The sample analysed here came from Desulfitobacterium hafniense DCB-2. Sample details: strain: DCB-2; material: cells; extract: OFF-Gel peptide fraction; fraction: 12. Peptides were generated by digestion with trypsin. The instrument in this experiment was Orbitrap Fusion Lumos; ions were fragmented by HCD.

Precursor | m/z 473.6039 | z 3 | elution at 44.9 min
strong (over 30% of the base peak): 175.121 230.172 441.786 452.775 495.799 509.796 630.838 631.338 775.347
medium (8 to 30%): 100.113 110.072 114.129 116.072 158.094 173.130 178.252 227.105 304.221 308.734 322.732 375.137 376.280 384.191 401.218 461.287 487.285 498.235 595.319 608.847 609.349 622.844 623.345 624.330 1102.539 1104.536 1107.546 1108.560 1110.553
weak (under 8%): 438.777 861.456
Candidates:
1. [TMT6plex]-GK[TMT6plex]PM[Dioxidation]NPER | probable
PTMs: a TMT 6/10/11-plex tag on the N-terminus, a TMT 6/10/11-plex tag on K2 and dioxidation on M4; Chemical formula: C54[13C]8H105N15[15N]2O18S; Calculated monoisotopic mass: 1417.7753 Da; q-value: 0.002; From protein: Zinc metalloprotease (Dhaf_3701, B8FR30); Position in protein: 315-322; Organism: Desulfitobacterium hafniense; Neutral mass: 1417.790 Da
What each peak is:
ion	m/z
y(1) +R	175.12
y(3) +PE	401.22
y(6) +PM[Dioxidation]N	775.35
b(2)++ +[TMT6plex]-GK[TMT6plex]	322.73
b(4)++ +PM[Dioxidation]	452.78
b(5)++ +N	509.80
b(7)++ +PE	622.84
y(1)-NH3	158.09
y(3)-NH3	384.19
y(4)-NH3	498.24
internal-PM[Dioxidation]N	375.14
cleaved tag	230.17
b(7)++ 13C	623.35